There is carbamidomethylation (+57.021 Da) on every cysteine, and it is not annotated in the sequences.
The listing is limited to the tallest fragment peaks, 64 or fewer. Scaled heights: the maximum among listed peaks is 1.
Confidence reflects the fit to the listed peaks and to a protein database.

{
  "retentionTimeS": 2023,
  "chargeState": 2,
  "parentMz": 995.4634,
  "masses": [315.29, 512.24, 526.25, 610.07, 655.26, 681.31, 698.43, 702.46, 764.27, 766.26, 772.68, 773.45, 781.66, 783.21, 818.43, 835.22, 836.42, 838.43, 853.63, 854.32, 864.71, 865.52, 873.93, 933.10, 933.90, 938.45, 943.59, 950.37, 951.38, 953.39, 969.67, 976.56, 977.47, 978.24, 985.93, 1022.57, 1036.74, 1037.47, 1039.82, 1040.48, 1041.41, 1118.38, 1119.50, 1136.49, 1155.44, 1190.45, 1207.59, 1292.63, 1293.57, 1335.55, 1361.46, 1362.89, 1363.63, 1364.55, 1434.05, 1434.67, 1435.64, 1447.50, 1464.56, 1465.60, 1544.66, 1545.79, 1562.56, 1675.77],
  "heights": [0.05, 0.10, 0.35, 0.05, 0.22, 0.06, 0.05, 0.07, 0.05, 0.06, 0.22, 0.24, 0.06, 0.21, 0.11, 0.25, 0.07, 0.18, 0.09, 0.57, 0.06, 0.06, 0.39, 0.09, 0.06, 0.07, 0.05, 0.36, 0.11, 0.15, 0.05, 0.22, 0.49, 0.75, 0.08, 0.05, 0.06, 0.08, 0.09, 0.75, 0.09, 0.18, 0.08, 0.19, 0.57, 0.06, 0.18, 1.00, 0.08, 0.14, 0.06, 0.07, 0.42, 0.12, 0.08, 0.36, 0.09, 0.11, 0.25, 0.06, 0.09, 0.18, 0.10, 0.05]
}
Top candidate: NEAIQAAHDSVAQEGQCR(+6) (99%)
Modified residues: a heavy SILAC label on R18; Monoisotopic mass: 1988.9066 Da; Bond coverage: 14 of 17; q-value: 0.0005; Protein match: Ubiquitin carboxyl-terminal hydrolase isozyme L1 (Uchl1, Q9R0P9); Location: 136-153; Taxon: Mus musculus; Neutral mass: 1988.912 Da
Assignments: y11 = 1292.63, y9 = 1040.48, y7 = 854.32, y10 = 1155.44, y12 = 1363.63, y16^2 = 873.93, b9 = 950.37, y13 = 1434.67, y4 = 526.25, b14 = 1464.56, b8 = 835.22, y5 = 655.26, y6 = 783.21, b11 = 1136.49, y15^2 = 838.43, b12 = 1207.59, b11-H2O = 1118.38, y8 = 953.39, b13 = 1335.55, y12 isotope = 1364.55, b9 isotope = 951.38, b14-NH3 = 1447.50, b8-NH3 = 818.43, y14 = 1562.56, y14-H2O = 1544.66, y13 isotope = 1435.64, y9 isotope = 1041.41, y11 isotope = 1293.57, b10 = 1037.47, y17^2 = 938.45, y6-NH3 = 766.26, b14 isotope = 1465.60, b7-NH3 = 681.31, b12-NH3 = 1190.45, y14^2 = 781.66, b7 = 698.43, y15 = 1675.77, y9-H2O = 1022.57

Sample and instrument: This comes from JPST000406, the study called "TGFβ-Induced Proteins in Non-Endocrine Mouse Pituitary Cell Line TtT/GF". Species of origin: Mus musculus. Experimental condition: strain: TtT/GF; material: cultured cells; silac mix: vehicle (light) and SB431542 TGFβ receptor I inhibitor (heavy); fraction: fraction 4. Digestion was done with trypsin. Instrument for these spectra: LTQ Orbitrap. Fragment m/z values are accurate only to about 0.5.